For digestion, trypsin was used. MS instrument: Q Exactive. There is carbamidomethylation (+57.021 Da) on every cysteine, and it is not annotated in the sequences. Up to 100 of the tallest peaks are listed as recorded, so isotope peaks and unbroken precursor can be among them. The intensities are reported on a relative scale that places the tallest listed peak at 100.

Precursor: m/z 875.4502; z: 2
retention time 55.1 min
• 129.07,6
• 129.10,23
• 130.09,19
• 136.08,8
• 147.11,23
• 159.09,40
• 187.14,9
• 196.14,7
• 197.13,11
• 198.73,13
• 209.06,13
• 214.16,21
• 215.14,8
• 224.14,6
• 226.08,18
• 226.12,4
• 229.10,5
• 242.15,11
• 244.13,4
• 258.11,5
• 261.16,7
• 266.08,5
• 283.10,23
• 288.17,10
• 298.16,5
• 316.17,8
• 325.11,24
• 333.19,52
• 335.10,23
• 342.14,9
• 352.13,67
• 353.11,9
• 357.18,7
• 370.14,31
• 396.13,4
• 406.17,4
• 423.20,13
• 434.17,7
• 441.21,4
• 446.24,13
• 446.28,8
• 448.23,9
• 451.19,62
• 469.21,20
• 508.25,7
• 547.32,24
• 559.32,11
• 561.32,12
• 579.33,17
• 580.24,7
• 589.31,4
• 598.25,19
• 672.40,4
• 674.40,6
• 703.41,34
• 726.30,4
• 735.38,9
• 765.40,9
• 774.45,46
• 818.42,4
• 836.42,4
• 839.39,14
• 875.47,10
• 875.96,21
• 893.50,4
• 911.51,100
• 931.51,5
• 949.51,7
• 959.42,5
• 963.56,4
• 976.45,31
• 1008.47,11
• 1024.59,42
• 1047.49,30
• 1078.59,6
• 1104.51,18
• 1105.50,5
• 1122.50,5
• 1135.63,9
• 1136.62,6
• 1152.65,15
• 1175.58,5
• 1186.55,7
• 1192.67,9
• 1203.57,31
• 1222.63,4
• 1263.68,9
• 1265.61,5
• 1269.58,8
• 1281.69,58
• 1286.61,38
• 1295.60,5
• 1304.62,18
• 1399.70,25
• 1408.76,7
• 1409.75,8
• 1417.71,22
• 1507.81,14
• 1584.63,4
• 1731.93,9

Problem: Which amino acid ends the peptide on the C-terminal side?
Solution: Lysine [K].

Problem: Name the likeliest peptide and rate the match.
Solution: [Gln->pyro-Glu]-QNGSVEQIHAGVTLWK
How sure: 0.99

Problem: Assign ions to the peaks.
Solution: y8 at 911.51, b4-18 at 352.13, b5-18 at 451.19, y11 at 1281.69, y2 at 333.19, y7 at 774.45, y9 at 1024.59, immonium W at 159.09, b13-18 at 1286.61, y6 at 703.41, b9 at 976.45, b12 at 1203.57, b4 at 370.14, b10 at 1047.49, b14-18 at 1399.70, y4 at 547.32, y1 at 147.11, y1-18 at 129.10, b3 at 283.10, b14 at 1417.71, int. QI-28 at 214.16, b5 at 469.21, y1-17 at 130.09, b6 at 598.25, b13 at 1304.62, b11 at 1104.51, b2 at 226.08, y10 at 1152.65, b8 at 839.39, b2-17 at 209.06, int. QI at 242.15, int. TL-18 at 197.13, int. TL-28 at 187.14, a4 at 342.14, b4-17 at 353.11, y10-17 at 1135.63, y11-18 at 1263.68, y3 at 446.28, y2-17 at 316.17, int. TL at 215.14, int. VEQ at 357.18, b12-17 at 1186.55, int. EQIH at 508.25, b6-18 at 580.24, int. AG at 129.07, a12 at 1175.58, int. EQ at 258.11, b9-17 at 959.42, b3-17 at 266.08, b7 at 726.30, y8-18 at 893.50, int. GSV-18 at 226.12, int. GSV at 244.13, a5 at 441.21

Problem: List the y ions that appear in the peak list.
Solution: y1, y2, y3, y4, y6, y7, y8, y9, y10 and y11.

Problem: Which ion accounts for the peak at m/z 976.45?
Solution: m/z 976.45 is b9: the first 9 residues (QNGSVEQIH), charge 1+.